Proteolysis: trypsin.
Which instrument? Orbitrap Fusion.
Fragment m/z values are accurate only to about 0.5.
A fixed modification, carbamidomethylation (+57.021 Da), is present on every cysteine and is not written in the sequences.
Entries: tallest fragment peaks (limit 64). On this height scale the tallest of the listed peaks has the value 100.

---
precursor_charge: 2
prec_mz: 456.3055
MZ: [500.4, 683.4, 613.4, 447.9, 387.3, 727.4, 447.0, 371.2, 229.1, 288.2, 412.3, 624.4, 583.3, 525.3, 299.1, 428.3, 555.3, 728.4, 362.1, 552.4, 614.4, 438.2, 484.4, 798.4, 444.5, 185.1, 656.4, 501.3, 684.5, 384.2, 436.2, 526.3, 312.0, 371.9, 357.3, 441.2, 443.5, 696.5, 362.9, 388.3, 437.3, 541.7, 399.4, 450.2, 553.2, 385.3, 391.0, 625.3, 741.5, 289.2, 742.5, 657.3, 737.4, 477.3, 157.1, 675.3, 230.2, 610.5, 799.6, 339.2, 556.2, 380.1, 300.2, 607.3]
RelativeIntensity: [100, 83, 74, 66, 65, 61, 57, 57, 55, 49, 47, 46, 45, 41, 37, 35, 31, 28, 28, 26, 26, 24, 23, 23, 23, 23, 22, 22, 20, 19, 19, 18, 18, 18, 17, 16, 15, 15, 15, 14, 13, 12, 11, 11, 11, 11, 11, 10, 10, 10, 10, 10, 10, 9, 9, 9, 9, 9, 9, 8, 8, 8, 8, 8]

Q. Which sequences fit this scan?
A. LGQILVLR, confident, 99%

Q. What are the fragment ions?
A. 288.2 y2, 387.3 y3, 500.4 y4, 613.4 y5, 741.5 y6, 371.2 y6(2+), 798.4 y7, 299.1 b3, 412.3 b4, 525.3 b5, 624.4 b6, 737.4 b7, 157.1 y1-18, 607.3 b6-17, 447.0 p-18(2+), 388.3 y3 iso1, 501.3 y4 iso1, 526.3 b5 iso1, 614.4 y5 iso1, 625.3 b6 iso1, 799.6 y7 iso1

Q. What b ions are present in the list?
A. b3, b4, b5, b6 and b7.

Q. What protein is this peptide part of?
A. Methenyltetrahydrofolate synthase domain-containing protein (KP509_27G024200, A0A8T2RH67), residues 348 to 355.

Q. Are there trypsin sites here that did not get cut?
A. The peptide contains none.

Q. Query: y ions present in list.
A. y2, y3, y4, y5, y6 and y7.